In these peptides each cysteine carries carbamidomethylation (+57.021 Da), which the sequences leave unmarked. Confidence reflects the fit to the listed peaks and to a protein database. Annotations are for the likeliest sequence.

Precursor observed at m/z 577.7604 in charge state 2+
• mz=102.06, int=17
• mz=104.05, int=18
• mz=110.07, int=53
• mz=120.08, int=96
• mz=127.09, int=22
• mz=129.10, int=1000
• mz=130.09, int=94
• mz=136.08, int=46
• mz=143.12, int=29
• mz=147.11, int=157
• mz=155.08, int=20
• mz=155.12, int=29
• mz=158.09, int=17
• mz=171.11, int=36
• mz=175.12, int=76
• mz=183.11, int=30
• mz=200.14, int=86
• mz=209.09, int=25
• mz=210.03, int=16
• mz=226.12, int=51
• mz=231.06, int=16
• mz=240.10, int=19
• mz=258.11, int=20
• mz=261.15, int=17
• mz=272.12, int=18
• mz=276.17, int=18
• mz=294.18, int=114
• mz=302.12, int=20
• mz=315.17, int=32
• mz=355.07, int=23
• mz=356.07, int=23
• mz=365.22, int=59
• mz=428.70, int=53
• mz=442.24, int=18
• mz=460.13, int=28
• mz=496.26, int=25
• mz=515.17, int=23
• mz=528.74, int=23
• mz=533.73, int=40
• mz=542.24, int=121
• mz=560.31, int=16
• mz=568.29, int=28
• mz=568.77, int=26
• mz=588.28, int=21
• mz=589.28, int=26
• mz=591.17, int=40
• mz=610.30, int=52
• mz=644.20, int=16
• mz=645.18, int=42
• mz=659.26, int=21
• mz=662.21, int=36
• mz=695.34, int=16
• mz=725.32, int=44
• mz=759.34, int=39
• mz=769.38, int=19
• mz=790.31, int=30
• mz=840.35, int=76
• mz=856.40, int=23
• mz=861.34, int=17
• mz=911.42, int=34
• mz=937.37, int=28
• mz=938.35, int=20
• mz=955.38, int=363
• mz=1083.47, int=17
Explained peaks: [(104.05, "Imm-M"), (120.08, "Imm-F"), (129.10, "y1-H2O"), (130.09, "y1-NH3"), (147.11, "y1"), (183.11, "b2-NH3"), (200.14, "b2"), (231.06, "internal DD"), (276.17, "y2-H2O"), (294.18, "y2"), (315.17, "b3"), (365.22, "y3"), (460.13, "internal DDDN"), (496.26, "y4"), (533.73, "y9-NH3 2+"), (542.24, "y9 2+"), (610.30, "y5"), (659.26, "b6"), (725.32, "y6"), (790.31, "b7"), (840.35, "y7"), (861.34, "b8"), (937.37, "y8-H2O"), (938.35, "y8-NH3"), (955.38, "y8"), (1083.47, "y9")]
Leading candidate: AKDDDNMAFK - secure, 99%
Intensity explained: 71% | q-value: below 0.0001 | Organism: Mus musculus | Observed mass: 1153.506 Da

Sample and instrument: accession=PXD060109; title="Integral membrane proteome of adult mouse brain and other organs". Source species: Mus musculus. Membrane preparations extracted with 100 mM Na2CO3 pH 11, pellets solubilized in ComplexioLyte91, short SDS-PAGE, in-gel tryptic digestion; nanoLC C18 reversed-phase, LTQ Orbitrap XL (also Q Exactive HF-X), label-free quantification. Experimental condition: genotype: wild type; material: intestine; extract: integral membrane fraction (carbonate-extracted); time: adult. Peptides were produced with trypsin as the protease.